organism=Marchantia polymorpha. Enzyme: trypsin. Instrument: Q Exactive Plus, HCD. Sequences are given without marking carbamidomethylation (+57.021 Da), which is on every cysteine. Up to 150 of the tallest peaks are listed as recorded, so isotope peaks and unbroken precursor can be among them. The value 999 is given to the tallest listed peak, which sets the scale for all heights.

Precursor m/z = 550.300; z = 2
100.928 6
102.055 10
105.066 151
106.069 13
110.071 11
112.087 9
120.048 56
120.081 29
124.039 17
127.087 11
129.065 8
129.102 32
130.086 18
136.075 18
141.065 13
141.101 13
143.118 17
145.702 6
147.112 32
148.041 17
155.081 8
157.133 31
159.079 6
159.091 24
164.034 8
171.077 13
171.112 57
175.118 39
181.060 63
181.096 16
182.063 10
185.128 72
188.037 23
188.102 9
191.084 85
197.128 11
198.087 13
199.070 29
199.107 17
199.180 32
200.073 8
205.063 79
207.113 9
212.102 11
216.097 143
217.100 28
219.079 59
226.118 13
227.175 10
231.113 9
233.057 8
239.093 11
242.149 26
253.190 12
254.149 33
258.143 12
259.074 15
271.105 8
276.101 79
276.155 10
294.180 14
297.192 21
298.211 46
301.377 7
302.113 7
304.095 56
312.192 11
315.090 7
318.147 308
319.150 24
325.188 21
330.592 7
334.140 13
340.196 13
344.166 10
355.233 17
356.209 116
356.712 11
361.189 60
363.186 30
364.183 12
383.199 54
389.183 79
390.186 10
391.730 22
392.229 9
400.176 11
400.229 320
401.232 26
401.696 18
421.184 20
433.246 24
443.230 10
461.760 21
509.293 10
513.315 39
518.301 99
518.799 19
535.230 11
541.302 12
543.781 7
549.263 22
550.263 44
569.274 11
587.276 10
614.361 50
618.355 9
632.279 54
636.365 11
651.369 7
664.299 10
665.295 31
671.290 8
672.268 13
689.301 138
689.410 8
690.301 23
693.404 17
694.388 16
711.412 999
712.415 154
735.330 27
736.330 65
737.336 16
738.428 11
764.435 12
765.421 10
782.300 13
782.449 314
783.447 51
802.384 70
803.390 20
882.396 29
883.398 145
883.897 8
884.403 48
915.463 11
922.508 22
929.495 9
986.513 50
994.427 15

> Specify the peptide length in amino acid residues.
Its length is 11 residues.

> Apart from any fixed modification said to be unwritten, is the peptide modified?
Yes: oxidation on M3.

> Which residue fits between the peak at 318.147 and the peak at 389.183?
The gap amounts to 71.036; the matching residue is alanine (A) at residue mass 71.037.

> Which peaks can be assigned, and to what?
175.118 y1; 400.229 y4; 513.315 y5; 614.361 y6; 711.412 y7; 356.209 y7²⁺; 782.449 y8; 391.730 y8²⁺; 929.495 y9; 986.513 y10; 171.112 b2; 318.147 b3; 389.183 b4; 587.276 b6; 383.199 y4-NH3; 693.404 y7-H2O; 694.388 y7-NH3; 764.435 y8-H2O; 765.421 y8-NH3; 922.508 y10-CH4SO; 254.149 b3-CH4SO; 325.188 b4-CH4SO; 569.274 b6-H2O; 636.365 b7-CH4SO; 143.118 a2; 361.189 a4; 518.301 precursor-CH4SO²⁺; 127.087 int PG-CO; 129.065 int GA; 155.081 int PG; 181.096 int PT-H2O; 191.084 int M(+15.99)A-CO; 199.107 int PT; 205.063 int GM(+15.99); 219.079 int M(+15.99)A; 226.118 int PGA; 276.101 int GM(+15.99)A; 294.180 int PTI-H2O; 312.192 int PTI; 112.087 imm R-NH3; 319.150 b3+i; 356.712 y7²⁺+i; 390.186 b4+i; 392.229 y8²⁺+i; 401.232 y4+i; 518.799 precursor-CH4SO²⁺+i; 712.415 y7+i; 783.447 y8+i

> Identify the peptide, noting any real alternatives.
LGM(+15.99)APTIPGAR - 99%

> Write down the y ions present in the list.
y1, y4, y5, y6, y7, y8, y9 and y10.

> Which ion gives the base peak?
mz=711.412; ion=y7; description=the last 7 residues (PTIPGAR), charge 1+

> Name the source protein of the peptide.
Small ribosomal subunit protein uS4c (rps4, P06358), residues 99 to 109.

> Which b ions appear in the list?
b2, b3, b4 and b6.